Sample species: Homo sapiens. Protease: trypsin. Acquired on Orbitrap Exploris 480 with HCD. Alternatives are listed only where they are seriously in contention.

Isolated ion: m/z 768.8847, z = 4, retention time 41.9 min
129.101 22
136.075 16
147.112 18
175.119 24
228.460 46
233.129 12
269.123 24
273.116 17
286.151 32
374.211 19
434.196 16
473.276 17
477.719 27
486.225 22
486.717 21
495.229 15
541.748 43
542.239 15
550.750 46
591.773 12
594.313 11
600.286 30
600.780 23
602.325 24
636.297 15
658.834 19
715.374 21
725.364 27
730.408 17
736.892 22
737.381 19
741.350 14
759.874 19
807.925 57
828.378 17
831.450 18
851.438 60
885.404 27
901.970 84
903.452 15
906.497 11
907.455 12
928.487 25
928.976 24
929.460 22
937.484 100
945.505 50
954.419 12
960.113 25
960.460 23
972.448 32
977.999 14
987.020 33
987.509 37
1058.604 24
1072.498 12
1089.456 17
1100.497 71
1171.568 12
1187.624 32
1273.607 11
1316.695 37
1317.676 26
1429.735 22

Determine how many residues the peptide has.
Peptide length = 29 residues.

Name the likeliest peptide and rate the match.
ERPPSSSSGSQVATSGQLEEINTKEVAQR
Reliability: high
Other possibilities: none

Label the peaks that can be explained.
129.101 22 ?
136.075 16 ?
147.112 18 ?
175.119 24 y1
228.460 46 ?
233.129 12 ?
269.123 24 b2-NH3
273.116 17 internal GSQ
286.151 32 b2
374.211 19 y3
434.196 16 b9-H2O(2+)
473.276 17 y4
477.719 27 b10-H2O(2+)
486.225 22 ?
486.717 21 b10(2+)
495.229 15 ?
541.748 43 b11-H2O(2+)
542.239 15 b11-NH3(2+)
550.750 46 b11(2+)
591.773 12 b12-NH3(2+)
594.313 11 y10(2+)
600.286 30 b12(2+)
600.780 23 ?
602.325 24 y5
636.297 15 ?
658.834 19 y11(2+)
715.374 21 y12(2+)
725.364 27 ?
730.408 17 y6
736.892 22 ?
737.381 19 ?
741.350 14 b7
759.874 19 ?
807.925 57 y14(2+)
828.378 17 b8
831.450 18 ?
851.438 60 y15(2+)
885.404 27 b9
901.970 84 y16(2+)
903.452 15 ?
906.497 11 ?
907.455 12 ?
928.487 25 y8-NH3
928.976 24 y17-NH3(2+)
929.460 22 ?
937.484 100 y17(2+)
945.505 50 y8
954.419 12 b10-H2O
960.113 25 ?
960.460 23 ?
972.448 32 b10
977.999 14 y18-H2O(2+)
987.020 33 y18(2+)
987.509 37 ?
1058.604 24 y9
1072.498 12 a11
1089.456 17 ?
1100.497 71 b11
1171.568 12 ?
1187.624 32 y10
1273.607 11 ?
1316.695 37 y11
1317.676 26 ?
1429.735 22 ?

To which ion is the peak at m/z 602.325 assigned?
m/z 602.325 represents y5, namely the last 5 residues (EVAQR), charge 1+.

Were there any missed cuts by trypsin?
Number missed: 1, directly after K24.

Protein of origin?
One cut domain family member 2 (ONECUT2, O95948), residues 313 to 341.